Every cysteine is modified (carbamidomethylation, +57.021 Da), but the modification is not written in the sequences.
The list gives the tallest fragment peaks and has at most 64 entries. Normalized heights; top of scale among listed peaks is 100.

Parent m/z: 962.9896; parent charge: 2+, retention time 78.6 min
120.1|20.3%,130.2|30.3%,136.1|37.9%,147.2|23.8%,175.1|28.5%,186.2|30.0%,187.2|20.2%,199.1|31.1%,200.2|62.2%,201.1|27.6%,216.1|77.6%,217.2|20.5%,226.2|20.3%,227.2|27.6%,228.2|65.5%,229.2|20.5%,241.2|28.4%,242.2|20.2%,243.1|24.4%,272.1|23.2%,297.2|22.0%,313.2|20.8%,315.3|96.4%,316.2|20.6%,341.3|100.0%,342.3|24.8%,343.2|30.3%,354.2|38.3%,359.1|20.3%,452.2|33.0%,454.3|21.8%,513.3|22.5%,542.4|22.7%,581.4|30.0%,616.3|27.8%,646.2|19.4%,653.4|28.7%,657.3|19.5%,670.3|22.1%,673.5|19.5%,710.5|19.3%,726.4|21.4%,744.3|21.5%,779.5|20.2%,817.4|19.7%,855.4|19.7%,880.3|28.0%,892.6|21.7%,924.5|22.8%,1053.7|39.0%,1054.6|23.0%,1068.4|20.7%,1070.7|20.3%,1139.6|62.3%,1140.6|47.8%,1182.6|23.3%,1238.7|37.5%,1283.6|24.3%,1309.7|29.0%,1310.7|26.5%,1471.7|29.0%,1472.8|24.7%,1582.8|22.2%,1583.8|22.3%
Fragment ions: immonium F = 120.1; y1-NH3 = 130.2; y1 = 147.2; a2 = 200.2; b2 = 228.2; a3 = 313.2; b3 = 341.3; y4 = 452.2; b4 = 454.3; a5 = 513.3; y5 = 581.4; y6 = 710.5; b7-NH3 = 726.4; b8-NH3 = 855.4; y8 = 924.5; y9 = 1053.7; y9 M+1 = 1054.6; y10 = 1182.6; y11 = 1283.6; y13 = 1471.7; y13 M+1 = 1472.8
Peptide candidates:
#1 NLLLSTTEETIEEAFSK	secure, 99%
Calculated mass: 1923.9677 Da
Precursor mass error: -1.6 ppm
Matched intensity: 35%
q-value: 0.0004
Order taken from the database: N1-L2, S5-T6, T10-I11, A14-S16

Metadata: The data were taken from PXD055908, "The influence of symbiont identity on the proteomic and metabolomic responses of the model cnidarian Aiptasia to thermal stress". The sample derives from Exaiptasia diaphana. Sample details: material: host tissue fraction (symbionts removed). The peptides result from digestion with trypsin. Instrument: Orbitrap Fusion Lumos; fragmentation: HCD. Fragment masses are of low resolution, good to about 0.5 m/z.